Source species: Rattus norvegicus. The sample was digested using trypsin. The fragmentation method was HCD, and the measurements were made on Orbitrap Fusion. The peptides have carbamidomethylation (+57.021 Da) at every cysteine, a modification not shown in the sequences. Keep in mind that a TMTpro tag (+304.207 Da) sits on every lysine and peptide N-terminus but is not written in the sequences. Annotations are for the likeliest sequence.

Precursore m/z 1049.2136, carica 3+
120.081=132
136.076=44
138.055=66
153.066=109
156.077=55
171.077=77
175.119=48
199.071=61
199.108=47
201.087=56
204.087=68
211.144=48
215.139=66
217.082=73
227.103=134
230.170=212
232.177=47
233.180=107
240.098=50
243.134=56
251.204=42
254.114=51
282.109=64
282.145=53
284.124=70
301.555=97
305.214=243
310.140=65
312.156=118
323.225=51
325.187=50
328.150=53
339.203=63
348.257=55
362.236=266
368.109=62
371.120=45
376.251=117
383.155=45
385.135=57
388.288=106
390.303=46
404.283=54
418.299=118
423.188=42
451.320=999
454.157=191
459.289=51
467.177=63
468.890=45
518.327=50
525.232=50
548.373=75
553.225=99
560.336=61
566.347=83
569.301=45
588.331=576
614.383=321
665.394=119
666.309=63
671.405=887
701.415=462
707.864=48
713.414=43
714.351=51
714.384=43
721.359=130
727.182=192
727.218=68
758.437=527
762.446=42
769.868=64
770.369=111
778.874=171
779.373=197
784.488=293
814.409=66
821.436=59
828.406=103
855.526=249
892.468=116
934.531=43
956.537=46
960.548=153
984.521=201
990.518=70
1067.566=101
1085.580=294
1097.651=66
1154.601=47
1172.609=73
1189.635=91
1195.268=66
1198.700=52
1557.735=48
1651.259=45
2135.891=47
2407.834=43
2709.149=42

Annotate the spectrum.
y1 +K 451.320
y2 +Y 614.383
y3 +G 671.405
y4 +L 784.488
y5 +A 855.526
y7 +LE 1097.651
y8 +T 1198.700
b1 +G 362.236
b2 +P 459.289
b3 +E 588.331
b4 +L 701.415
b5 +G 758.437
b8 +PET 1085.580
b9 +S 1172.609
b8-18 1067.566
b9-18 1154.601
a3 560.336
internal-DT-18 199.071
internal-PE-28 199.108
internal-EA 201.087
internal-TL 215.139
internal-DT 217.082
internal-PE 227.103
internal-EL 243.134
internal-GPE 284.124
internal-PET-18 310.140
internal-PET 328.150
imm. Y 136.076
cleaved tag 305.214

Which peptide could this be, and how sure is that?
GPELGPETSM(+15.99)EGDVLDTLEALGYK (prob. 0.90)